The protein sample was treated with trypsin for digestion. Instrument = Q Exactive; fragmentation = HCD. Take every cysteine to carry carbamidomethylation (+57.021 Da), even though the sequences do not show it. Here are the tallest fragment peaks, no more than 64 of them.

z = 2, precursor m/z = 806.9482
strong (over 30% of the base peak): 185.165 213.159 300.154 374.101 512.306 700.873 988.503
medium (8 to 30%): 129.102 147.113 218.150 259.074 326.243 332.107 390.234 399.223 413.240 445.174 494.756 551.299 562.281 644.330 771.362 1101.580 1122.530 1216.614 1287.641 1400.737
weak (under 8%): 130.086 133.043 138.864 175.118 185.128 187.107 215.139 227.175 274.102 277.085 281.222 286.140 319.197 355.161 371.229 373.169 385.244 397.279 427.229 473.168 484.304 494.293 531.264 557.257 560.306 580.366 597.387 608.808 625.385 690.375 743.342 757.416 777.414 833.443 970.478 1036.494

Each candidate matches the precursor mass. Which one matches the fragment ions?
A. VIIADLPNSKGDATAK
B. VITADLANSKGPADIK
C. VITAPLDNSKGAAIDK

A, i.e. VIIADLPNSKGDATAK. Match counts for b and y ions: 23 for A, 6 for B and 6 for C.

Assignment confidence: very strong
Peak annotations:
129.102	y1-H2O
130.086	y1-NH3
147.113	y1
185.128	int IA
185.165	a2
213.159	b2
218.150	y2
227.175	int II
300.154	int IAD
319.197	y3
326.243	b3
390.234	y4
397.279	b4
413.240	int IIAD
427.229	int PNSK
494.293	b5-H2O
494.756	y10²⁺
512.306	b5
551.299	y11²⁺
562.281	y6
608.808	y12²⁺
625.385	b6
644.330	y13²⁺
690.375	y7
700.873	y14²⁺
757.416	y15²⁺
777.414	y8
988.503	y10
1101.580	y11
1216.614	y12
1287.641	y13
1400.737	y14